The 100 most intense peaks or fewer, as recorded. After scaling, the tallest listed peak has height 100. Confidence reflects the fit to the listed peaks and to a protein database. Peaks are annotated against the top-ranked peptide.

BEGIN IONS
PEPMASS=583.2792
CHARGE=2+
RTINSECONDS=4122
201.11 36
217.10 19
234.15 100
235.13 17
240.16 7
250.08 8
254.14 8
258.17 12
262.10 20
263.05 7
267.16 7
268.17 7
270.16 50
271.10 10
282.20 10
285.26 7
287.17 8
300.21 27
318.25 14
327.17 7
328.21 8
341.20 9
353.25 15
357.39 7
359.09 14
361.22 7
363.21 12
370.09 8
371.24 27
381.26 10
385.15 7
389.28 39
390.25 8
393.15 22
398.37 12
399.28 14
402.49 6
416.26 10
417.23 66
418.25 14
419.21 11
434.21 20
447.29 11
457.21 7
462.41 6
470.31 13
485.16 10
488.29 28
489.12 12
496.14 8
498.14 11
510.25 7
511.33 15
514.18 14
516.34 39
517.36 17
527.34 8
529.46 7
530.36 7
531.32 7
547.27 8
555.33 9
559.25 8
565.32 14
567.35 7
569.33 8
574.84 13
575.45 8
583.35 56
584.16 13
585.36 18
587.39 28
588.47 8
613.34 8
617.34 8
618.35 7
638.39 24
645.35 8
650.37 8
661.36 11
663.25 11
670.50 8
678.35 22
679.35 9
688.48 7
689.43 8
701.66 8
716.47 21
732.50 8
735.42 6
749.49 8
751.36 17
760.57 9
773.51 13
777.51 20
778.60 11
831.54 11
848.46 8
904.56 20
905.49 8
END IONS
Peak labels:
m/z 318.25: y3 +EGL
m/z 389.28: y4 +A
m/z 488.29: y5 +V
m/z 904.56: y9
m/z 262.10: b2 +NF
m/z 359.09: b3 +P
m/z 416.26: b4 +G
m/z 531.32: b5 +D
m/z 678.35: b6 +F
m/z 777.51: b7 +V
m/z 848.46: b8 +A
m/z 300.21: y3-H2O
m/z 371.24: y4-H2O
m/z 470.31: y5-H2O
m/z 617.34: y6-H2O
m/z 341.20: b3-H2O
m/z 399.28: b4-NH3
m/z 661.36: b6-NH3
m/z 234.15: a2
m/z 390.25: y4 M+1
m/z 489.12: y5 M+1
m/z 679.35: b6 M+1
m/z 778.60: b7 M+1
m/z 905.49: y9 M+1
Ranking:
1. NFPGDFVAEGL (99%)
Molecular formula: C54H76N12O17
Monoisotopic mass: 1164.5451 Da
Precursor error: -1.1 ppm
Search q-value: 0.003
Peptide ends: one end was not made by the enzyme
Order not shown by the fragments: N1-F2, E9-L11

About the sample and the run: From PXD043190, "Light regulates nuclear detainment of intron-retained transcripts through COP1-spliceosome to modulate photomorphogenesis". The specimen is from Arabidopsis thaliana. Experimental condition: genotype: DCS4 overexpression (Flag tag); treatment: immunoprecipitation bait DCS4 (Flag tag). Proteins were subjected to digestion with trypsin. The instrument was Orbitrap Fusion, and the fragmentation method was HCD. MS2 resolution: low (0.5 m/z tolerance).